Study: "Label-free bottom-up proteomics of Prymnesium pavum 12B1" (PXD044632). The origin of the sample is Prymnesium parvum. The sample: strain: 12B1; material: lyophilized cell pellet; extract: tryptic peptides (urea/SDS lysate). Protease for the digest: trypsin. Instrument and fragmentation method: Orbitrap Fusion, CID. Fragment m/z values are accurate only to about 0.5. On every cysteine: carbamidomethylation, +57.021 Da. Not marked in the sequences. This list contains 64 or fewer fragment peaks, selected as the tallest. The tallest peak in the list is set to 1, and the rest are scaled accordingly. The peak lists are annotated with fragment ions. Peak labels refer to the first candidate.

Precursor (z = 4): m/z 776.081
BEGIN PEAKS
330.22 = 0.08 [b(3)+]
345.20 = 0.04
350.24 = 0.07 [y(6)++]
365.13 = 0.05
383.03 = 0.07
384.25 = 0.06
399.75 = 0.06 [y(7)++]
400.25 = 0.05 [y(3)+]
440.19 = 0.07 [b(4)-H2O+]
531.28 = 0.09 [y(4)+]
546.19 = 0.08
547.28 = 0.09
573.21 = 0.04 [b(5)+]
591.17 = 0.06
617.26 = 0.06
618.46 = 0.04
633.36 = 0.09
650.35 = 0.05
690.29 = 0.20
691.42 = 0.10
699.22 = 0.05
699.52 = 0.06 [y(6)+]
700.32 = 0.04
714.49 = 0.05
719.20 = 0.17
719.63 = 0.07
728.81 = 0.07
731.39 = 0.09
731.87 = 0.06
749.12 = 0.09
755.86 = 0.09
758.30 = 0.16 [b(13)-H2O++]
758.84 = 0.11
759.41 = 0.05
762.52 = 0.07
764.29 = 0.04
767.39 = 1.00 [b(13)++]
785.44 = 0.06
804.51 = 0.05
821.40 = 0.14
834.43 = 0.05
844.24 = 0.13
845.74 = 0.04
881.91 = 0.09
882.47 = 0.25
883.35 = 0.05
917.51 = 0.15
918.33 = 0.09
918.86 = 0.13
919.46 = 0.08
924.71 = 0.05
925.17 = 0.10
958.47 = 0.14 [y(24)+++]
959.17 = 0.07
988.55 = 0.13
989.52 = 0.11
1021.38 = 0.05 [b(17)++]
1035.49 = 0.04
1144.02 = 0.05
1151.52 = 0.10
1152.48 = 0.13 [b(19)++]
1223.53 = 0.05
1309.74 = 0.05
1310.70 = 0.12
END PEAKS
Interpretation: DLTQDDEDDEDEIIEEHM[+15.9949]DVPAMKPR
ID confidence: 90%
Alternative assignments: none
Mods: oxidation on M18
Molecular formula: C126H197N33O54S2
Calculated mass: 3100.3125 Da
Explained intensity: 32%
Backbone bonds with an ion: 9 of 25
Taxon: Prymnesium parvum